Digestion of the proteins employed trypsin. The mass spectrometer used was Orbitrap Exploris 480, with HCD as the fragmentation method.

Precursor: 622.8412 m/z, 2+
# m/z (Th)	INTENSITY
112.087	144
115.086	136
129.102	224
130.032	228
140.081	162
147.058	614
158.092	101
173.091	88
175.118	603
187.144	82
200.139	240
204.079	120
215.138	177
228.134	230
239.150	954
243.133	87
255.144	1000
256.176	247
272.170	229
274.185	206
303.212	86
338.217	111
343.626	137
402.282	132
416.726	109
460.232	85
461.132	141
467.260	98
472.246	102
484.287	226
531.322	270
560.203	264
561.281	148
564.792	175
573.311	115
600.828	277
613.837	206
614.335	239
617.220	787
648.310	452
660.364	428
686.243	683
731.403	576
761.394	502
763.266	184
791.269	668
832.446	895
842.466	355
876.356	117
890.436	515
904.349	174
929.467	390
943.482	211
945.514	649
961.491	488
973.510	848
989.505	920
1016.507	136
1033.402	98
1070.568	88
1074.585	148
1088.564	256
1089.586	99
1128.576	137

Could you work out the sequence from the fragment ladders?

Precursor at m/z 622.8412 and 2+, hence neutral mass 1243.668 Da.

Here is the y series, read from the C-terminus and starting from water plus a proton (19.018):
y1 175.118: +156.100 = R
y2 272.170: +97.052 = P
y4 460.232: +188.062 = possibly G + M, or S + T
y5 561.281: +101.049 = T
y6 648.310: +87.029 = S
y7 761.394: +113.084 = L/I
y8 890.436: +129.042 = E
y9 989.505: +99.069 = V
MH+ exceeds the last y ion by 255.17, corresponding to possibly R + V

Beginning at a proton (1.007), read the b ions from the N-terminus:
b2 256.176: +255.169 = possibly R + V
b4 484.287: +228.111 = possibly D + L/I, or E + V, or M + P
b(n) 842.466: +358.179 = an open gap
b(n) 973.510: +131.044 = M
b(n) 1070.568: +97.058 = P
Spacing between the final b ion and MH+ minus water: 156.10 = R

Joining the ladders at b 842.466 and y 460.232: 57.02 = G

The steps fix [gap 255.169]VELSTGMPR, where a mass stands for residues that they leave open. Leu and Ile weigh the same, so both are written L.

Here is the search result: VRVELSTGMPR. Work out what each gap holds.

255.169 = VR (calculated 255.170)
Whole peptide: calculated 1243.671 Da, measured 1243.668.

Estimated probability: 0.99
Assigned peaks:
- 255.144: y2-17
- 239.150: b2-17
- 989.505: y9
- 973.510: b9
- 945.514: a9
- 175.118: y1
- 890.436: y8
- 761.394: y7
- 648.310: y6
- 842.466: b8
- 256.176: b2
- 614.335: precursor-18^2+ 13C
- 272.170: y2
- 484.287: b4
- 613.837: precursor-18^2+
- 215.138: int EL-28
- 564.792: y10-17^2+
- 561.281: y5
- 112.087: R-17 immonium
- 1128.576: y10-17
- 573.311: y10^2+
- 338.217: b3-17
- 158.092: y1-17
- 467.260: b4-17
- 1070.568: b10
- 243.133: int EL
- 460.232: y4